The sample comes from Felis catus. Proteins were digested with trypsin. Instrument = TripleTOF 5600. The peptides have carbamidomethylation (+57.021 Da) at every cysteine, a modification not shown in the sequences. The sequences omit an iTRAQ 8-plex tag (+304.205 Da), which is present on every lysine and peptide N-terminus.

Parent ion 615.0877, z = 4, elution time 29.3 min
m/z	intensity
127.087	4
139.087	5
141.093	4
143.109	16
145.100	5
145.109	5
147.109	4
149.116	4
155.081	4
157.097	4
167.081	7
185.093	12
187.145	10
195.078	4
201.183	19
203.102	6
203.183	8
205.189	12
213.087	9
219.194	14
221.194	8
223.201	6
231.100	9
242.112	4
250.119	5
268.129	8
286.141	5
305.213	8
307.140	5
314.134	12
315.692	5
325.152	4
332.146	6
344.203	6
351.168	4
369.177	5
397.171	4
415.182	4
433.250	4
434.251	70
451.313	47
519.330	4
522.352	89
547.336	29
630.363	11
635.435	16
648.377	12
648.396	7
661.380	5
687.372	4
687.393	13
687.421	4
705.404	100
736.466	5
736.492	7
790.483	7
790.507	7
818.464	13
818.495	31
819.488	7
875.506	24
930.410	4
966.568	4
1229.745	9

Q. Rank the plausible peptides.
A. EITGIGPSTTTETETIAK
Reliability: high

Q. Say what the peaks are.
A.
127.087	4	GP-CO internal
139.087	5	unassigned
141.093	4	unassigned
143.109	16	unassigned
145.100	5	unassigned
145.109	5	unassigned
147.109	4	unassigned
149.116	4	unassigned
155.081	4	GP internal
157.097	4	PS-CO internal
167.081	7	PS-H2O internal
185.093	12	PS internal
187.145	10	unassigned
195.078	4	unassigned
201.183	19	unassigned
203.102	6	TT internal
203.183	8	unassigned
205.189	12	unassigned
213.087	9	unassigned
219.194	14	unassigned
221.194	8	unassigned
223.201	6	unassigned
231.100	9	unassigned
242.112	4	GPS internal
250.119	5	unassigned
268.129	8	unassigned
286.141	5	unassigned
305.213	8	cleaved tag
307.140	5	unassigned
314.134	12	TTE-H2O internal
315.692	5	unassigned
325.152	4	unassigned
332.146	6	TTE internal
344.203	6	unassigned
351.168	4	unassigned
369.177	5	unassigned
397.171	4	unassigned
415.182	4	unassigned
433.250	4	unassigned
434.251	70	b1
451.313	47	y1
519.330	4	unassigned
522.352	89	y2
547.336	29	b2
630.363	11	b3-H2O
635.435	16	y3
648.377	12	unassigned
648.396	7	b3
661.380	5	unassigned
687.372	4	unassigned
687.393	13	b4-H2O
687.421	4	unassigned
705.404	100	b4
736.466	5	unassigned
736.492	7	y4
790.483	7	unassigned
790.507	7	unassigned
818.464	13	unassigned
818.495	31	b5
819.488	7	unassigned
875.506	24	b6
930.410	4	unassigned
966.568	4	y6
1229.745	9	unassigned

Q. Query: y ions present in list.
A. y1, y2, y3, y4 and y6.

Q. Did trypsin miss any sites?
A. It has none.

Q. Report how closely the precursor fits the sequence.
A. Calculated m/z: 615.0941; error: -10.3 ppm.

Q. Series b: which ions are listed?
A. b1, b2, b3, b4, b5 and b6.